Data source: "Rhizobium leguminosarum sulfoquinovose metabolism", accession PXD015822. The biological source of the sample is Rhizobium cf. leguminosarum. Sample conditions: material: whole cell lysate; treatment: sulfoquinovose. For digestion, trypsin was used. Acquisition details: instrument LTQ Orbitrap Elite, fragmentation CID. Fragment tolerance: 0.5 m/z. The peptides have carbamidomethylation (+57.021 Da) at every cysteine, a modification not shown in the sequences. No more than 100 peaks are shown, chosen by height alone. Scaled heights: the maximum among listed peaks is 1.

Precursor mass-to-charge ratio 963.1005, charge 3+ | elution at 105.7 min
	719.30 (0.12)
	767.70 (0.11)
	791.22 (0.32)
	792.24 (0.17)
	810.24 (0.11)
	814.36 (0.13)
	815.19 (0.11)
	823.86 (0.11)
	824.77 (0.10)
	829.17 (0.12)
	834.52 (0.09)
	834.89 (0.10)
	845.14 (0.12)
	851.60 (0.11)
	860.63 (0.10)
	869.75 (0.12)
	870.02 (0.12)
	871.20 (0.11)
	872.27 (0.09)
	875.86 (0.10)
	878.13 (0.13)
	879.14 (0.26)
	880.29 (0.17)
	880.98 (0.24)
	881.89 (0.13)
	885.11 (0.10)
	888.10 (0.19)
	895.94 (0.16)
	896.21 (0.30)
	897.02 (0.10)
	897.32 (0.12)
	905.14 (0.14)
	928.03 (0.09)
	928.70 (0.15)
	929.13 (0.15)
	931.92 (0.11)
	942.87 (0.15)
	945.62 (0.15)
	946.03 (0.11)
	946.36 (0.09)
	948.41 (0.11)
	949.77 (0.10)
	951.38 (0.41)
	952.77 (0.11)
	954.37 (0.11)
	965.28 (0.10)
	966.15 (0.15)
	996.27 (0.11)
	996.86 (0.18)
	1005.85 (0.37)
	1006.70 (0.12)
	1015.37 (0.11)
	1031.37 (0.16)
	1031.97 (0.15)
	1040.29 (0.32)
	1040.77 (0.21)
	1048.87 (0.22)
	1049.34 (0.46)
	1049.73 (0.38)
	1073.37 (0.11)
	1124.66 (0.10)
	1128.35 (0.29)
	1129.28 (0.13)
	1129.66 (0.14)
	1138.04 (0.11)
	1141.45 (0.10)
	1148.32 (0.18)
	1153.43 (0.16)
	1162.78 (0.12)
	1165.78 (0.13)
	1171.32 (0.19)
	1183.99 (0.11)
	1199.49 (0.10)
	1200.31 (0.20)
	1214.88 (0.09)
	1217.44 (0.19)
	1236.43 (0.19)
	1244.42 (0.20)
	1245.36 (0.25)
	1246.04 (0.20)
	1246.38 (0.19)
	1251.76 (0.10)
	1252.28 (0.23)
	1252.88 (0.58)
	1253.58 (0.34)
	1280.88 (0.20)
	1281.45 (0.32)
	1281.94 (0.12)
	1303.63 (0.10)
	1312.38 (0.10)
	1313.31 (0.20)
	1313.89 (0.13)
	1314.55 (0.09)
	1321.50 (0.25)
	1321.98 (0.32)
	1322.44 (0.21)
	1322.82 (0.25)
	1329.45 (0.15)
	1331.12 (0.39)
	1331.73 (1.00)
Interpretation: IITAGTGMDAFAHCLEAYSSPFYHPM - near certain, 99%
Molecular formula: C130H187N31O38S3; Monoisotopic mass: 2886.2815 Da; Precursor mass error: -0.6 ppm; Intensity explained: 19%; Measured neutral mass: 2886.280 Da; Peptide ends: one end was not made by the enzyme; Residues the ladder does not order: T3-A12, H13-E16, P21-F22, H24-M26
What each peak is:
- y(6), 791.22
- y(6) iso1, 792.24
- b(16)^2+, 845.14
- y(14)^2+, 870.02
- y(8), 965.28
- b(19)^2+, 1005.85
- b(20)^2+, 1049.34
- y(9), 1128.35
- y(9) iso1, 1129.28
- b(22)^2+, 1171.32
- y(10), 1199.49
- b(23)^2+, 1252.88
- y(24)^2+, 1331.12